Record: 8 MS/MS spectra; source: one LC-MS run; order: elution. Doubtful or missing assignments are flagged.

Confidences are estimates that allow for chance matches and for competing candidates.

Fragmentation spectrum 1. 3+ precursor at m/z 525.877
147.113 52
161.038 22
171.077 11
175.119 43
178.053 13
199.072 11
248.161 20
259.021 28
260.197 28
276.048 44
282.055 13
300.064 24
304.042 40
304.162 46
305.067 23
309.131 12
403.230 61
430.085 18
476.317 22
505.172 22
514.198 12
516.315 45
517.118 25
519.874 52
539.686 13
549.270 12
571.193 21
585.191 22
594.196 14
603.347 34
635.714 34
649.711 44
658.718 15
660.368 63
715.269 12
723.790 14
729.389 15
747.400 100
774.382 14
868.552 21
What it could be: {"ESNTELAEDC[+57.0215]EIK with a calcium ion in place of two protons (+37.947 Da); the site is not settled": "tentative"}
Peaks accounted for: 147.113 is y1, 199.072 is b2-H2O, 260.197 is y2, 519.874 is prec-H2O+++, 549.270 is y4, 715.269 is y12-NH3++, 723.790 is y12++

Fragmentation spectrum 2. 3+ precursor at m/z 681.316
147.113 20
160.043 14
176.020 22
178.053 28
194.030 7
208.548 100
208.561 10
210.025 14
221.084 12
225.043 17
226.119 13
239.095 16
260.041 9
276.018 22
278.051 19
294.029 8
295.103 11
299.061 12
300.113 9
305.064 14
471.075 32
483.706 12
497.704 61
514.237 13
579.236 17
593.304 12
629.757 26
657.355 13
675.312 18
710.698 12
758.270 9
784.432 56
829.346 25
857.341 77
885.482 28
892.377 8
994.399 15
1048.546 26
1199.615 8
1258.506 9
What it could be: {"C[+39.9949]RPC[+57.0215]GSGVHYTPQQNGLK": "tentative"}
Peaks accounted for: 147.113 is y1, 226.119 is internal PQ, 300.113 is b2, 497.704 is b9++, 579.236 is b10++, 593.304 is y10++, 629.757 is b11++, 675.312 is prec-H2O+++, 758.270 is b7, 784.432 is y7, 829.346 is a8, 857.341 is b8, 885.482 is y8, 994.399 is b9, 1048.546 is y9, 1258.506 is b11

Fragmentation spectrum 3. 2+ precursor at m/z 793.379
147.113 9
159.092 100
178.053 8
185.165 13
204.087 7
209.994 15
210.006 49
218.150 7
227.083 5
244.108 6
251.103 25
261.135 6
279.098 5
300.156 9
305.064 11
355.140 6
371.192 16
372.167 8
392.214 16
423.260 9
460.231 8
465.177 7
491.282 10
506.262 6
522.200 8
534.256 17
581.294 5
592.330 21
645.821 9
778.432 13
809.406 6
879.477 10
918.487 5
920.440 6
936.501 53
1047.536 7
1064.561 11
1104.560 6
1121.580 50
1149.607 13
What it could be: {"DYWGQGTSVTVSSAK": "firm"}
PTMs: none
Chemical formula: C69H104N18O25
Share of listed intensity explained: 64%
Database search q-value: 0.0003
Stretches of unproven order: D1-Y2, S8-V9
Peaks accounted for: 147.113 is y1, 159.092 is immonium W, 218.150 is y2, 244.108 is internal WG, 251.103 is a2, 279.098 is b2, 372.167 is internal WGQ, 392.214 is y4, 465.177 is b3, 491.282 is y5, 522.200 is b4, 592.330 is y6, 645.821 is y13-NH3++, 778.432 is y8, 879.477 is y9, 918.487 is y10-H2O, 936.501 is y10, 1047.536 is y11-NH3, 1064.561 is y11, 1104.560 is y12-NH3, 1121.580 is y12

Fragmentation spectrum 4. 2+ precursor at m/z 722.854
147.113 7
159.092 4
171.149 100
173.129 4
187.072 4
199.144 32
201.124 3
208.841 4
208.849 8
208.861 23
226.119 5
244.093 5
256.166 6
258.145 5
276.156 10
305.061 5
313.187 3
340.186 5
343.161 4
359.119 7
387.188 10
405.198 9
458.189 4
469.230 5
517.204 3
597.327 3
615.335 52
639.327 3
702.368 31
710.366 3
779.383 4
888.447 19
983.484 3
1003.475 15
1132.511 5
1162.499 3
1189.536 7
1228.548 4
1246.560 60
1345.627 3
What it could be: {"VVGGEDWSPIEEK": "firm"}
PTMs: none
Chemical formula: C64H97N15O23
Share of listed intensity explained: 85%
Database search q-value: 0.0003
Source protein: Secretogranin-2 (Scg2, Q03517)
Position in protein: 246-258
Species: Mus musculus
Stretches of unproven order: P9-I10
Peaks accounted for: 147.113 is y1, 159.092 is immonium W, 171.149 is a2, 187.072 is internal GE, 199.144 is b2, 244.093 is internal GGE, 256.166 is b3, 258.145 is y2-H2O, 276.156 is y2, 313.187 is b4, 340.186 is internal PIE, 343.161 is internal VGGE, 359.119 is internal GGED, 387.188 is y3-H2O, 405.198 is y3, 469.230 is internal PIEE, 597.327 is y5-H2O, 615.335 is y5, 702.368 is y6, 888.447 is y7, 1003.475 is y8, 1132.511 is y9, 1189.536 is y10, 1228.548 is y11-H2O, 1246.560 is y11, 1345.627 is y12

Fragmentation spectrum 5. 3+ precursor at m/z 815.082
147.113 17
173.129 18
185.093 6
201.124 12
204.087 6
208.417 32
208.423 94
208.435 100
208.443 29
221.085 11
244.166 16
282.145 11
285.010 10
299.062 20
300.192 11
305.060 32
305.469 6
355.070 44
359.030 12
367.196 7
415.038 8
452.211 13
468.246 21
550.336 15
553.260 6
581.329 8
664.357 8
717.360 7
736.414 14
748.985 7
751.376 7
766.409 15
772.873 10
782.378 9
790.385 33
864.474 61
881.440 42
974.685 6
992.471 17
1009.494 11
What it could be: {"SIVIHWQPPSSTTQN[+0.9840]GQITGYK": "firm"}
PTMs: deamidation on N15
Chemical formula: C109H167N29O35
Share of listed intensity explained: 39%
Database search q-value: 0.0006
Source protein: Neogenin (Neo1, P97798)
Position in protein: 680-701
Species: Mus musculus
Stretches of unproven order: S1-I2, I4-H5, P8-T13, G16-Q17, G20-Y21
Peaks accounted for: 147.113 is y1, 173.129 is a2, 201.124 is b2, 282.145 is internal PPS, 300.192 is b3, 367.196 is y3, 468.246 is y4, 550.336 is b5, 581.329 is y5, 736.414 is b6, 766.409 is y7, 790.385 is y15++, 864.474 is b7, 881.440 is y8, 992.471 is y9-NH3, 1009.494 is y9

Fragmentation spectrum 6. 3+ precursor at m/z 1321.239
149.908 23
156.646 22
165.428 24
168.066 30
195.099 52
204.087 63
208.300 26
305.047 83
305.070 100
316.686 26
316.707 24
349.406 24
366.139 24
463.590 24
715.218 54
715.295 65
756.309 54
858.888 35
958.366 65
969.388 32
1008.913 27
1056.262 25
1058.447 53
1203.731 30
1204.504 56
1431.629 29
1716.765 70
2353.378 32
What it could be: {"SMQP[+15.9949]GSDQNHFC[+57.0215]QPTDVAVEPSTGAVFVSDGYC[+57.0215]NSR via the M+1 peak": "speculative", "SM[+15.9949]QPGSDQNHFC[+57.0215]QPTDVAVEPSTGAVFVSDGYC[+57.0215]NSR via the M+1 peak": "speculative"}
Peaks accounted for (top candidate): 756.309 is y6, 858.888 is y16++, 958.366 is y8, 1008.913 is b18++, 1058.447 is b19++, 1204.504 is y10, 1431.629 is y13, 1716.765 is y16

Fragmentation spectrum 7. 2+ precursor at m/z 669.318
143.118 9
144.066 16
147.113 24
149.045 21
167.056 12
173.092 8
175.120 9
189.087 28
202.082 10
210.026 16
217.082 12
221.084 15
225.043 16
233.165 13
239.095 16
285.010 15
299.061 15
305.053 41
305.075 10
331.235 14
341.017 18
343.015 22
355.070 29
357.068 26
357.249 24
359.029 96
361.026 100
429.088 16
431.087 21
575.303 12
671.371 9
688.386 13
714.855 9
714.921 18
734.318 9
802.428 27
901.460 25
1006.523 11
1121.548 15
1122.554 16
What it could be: {"DTDGFNLEDALK": "firm"}
PTMs: none
Chemical formula: C57H88N14O23
Share of listed intensity explained: 21%
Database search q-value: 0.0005
Source protein: CD99 antigen-like protein 2 (Cd99l2, Q8BIF0)
Position in protein: 26-37
Species: Mus musculus
Stretches of unproven order: D1-T2, G4-F5, E8-D9, A10-L11
Peaks accounted for: 147.113 is y1, 189.087 is a2, 217.082 is b2, 331.235 is y3, 575.303 is y5, 688.386 is y6, 802.428 is y7, 1006.523 is y9, 1121.548 is y10, 1122.554 is y10 isotope

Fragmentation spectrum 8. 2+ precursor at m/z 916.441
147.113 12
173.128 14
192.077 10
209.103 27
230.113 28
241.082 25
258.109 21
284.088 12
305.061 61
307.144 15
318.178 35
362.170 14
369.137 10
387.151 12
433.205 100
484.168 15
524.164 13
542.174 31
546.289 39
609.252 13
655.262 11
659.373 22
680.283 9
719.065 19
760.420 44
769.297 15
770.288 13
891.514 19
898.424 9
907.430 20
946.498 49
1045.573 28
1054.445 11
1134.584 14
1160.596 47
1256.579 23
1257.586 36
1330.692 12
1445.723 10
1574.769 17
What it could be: {"QEEDGIDVWTLLN[+0.9840]GNK": "firm"}
PTMs: deamidation on N13
Chemical formula: C79H122N20O30
Share of listed intensity explained: 67%
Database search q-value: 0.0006
Source protein: Selenoprotein P (Selenop, P70274)
Position in protein: 116-131
Species: Mus musculus
Stretches of unproven order: Q1-E2, G5-I6, G14-N15
Peaks accounted for: 147.113 is y1, 230.113 is a2, 241.082 is b2-NH3, 258.109 is b2, 318.178 is y3, 369.137 is b3-H2O, 387.151 is b3, 433.205 is y4, 484.168 is b4-H2O, 542.174 is b5-NH3, 546.289 is y5, 655.262 is b6-NH3, 659.373 is y6, 760.420 is y7, 769.297 is b7-H2O, 770.288 is b7-NH3, 907.430 is prec-H2O++, 946.498 is y8, 1045.573 is y9, 1054.445 is b9-H2O, 1160.596 is y10, 1330.692 is y12, 1445.723 is y13, 1574.769 is y14

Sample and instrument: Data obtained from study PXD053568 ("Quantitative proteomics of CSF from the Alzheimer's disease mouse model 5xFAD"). Source species: Mus musculus. Sample conditions: material: cerebrospinal fluid. Digested with trypsin. Recorded with HCD fragmentation (instrument: Q Exactive HF).